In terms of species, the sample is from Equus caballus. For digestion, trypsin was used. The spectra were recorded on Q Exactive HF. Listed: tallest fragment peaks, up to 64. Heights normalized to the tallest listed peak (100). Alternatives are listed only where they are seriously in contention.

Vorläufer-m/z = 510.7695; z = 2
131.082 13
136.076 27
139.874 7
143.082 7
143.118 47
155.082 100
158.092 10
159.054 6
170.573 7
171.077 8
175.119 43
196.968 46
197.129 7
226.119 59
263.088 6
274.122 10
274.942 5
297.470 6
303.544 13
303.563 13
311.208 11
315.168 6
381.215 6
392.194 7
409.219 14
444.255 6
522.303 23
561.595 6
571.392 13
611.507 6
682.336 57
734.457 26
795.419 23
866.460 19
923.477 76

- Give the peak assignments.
  155.082 is b2; 923.477 is y8; 226.119 is b3; 682.336 is y5; 175.119 is y1; 522.303 is y4; 795.419 is y6; 866.460 is y7; 409.219 is y3; 274.122 is internal LC(+57.02); 158.092 is y1-NH3; 392.194 is y3-NH3

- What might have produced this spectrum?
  {"PGALC(+57.02)LSFR": "confident, 99%"}

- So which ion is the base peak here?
  The annotation at m/z 155.082 is b2, which stands for the first 2 residues (PG), charge 1+.

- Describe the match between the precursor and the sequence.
  The calculated m/z is 510.7684, so the error is +2.2 ppm.

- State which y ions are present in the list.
  y1, y3, y4, y5, y6, y7 and y8.

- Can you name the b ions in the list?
  b2 and b3.